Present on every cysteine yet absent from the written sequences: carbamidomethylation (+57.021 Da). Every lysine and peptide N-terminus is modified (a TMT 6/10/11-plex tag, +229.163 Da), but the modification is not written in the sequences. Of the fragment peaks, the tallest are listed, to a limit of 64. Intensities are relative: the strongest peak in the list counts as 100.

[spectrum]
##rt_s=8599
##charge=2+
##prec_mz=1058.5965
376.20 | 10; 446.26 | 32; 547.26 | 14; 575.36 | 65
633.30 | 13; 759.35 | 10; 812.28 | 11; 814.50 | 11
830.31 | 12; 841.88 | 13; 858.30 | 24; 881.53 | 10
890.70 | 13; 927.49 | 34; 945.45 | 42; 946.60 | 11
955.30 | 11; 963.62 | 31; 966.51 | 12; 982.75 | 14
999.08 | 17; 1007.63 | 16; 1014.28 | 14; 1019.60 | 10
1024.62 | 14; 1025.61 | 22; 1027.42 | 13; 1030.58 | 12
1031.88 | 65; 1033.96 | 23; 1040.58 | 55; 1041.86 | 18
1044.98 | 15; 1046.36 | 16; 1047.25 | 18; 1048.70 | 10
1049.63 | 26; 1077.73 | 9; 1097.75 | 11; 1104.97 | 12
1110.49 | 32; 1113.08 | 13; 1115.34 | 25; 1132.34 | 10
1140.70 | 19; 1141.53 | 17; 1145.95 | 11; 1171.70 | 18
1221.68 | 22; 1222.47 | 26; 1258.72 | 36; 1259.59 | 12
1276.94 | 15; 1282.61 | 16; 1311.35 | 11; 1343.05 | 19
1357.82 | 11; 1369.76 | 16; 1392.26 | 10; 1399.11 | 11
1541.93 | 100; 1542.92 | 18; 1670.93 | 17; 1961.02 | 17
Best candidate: SEEPSVSIPFLQTALLR (90%)
Formula: C93[13C]4H159N22[15N]O29; Calculated monoisotopic mass: 2115.1779 Da; Matched intensity: 42%; Bond coverage: 6 of 16; From protein: Centrosomal protein of 170 kDa (CEP170, Q5SW79); Species: Homo sapiens; Neutral mass: 2115.178 Da; Order not fixed by the main ion series: S1-E2, P4-S5, I8-F10, L11-R17
Peaks accounted for: y7 (814.50), y10 (1171.70), y11 (1258.72), y12 (1357.82), y14 (1541.93), y15 (1670.93), b2 (446.26), b3 (575.36), b5 (759.35), b6 (858.30), b7 (945.45), b7-H2O (927.49), b8-H2O (1040.58), a3 (547.26), a8 (1030.58), parent-H2O²⁺ (1049.63), b7 isotope (946.60), y11 isotope (1259.59), y14 isotope (1542.92)

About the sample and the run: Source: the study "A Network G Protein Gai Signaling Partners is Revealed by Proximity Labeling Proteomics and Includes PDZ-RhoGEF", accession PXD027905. Source organism: Homo sapiens. Peptides were generated by digestion with trypsin. Measured on Orbitrap Fusion (CID). Fragment tolerance: 0.5 m/z.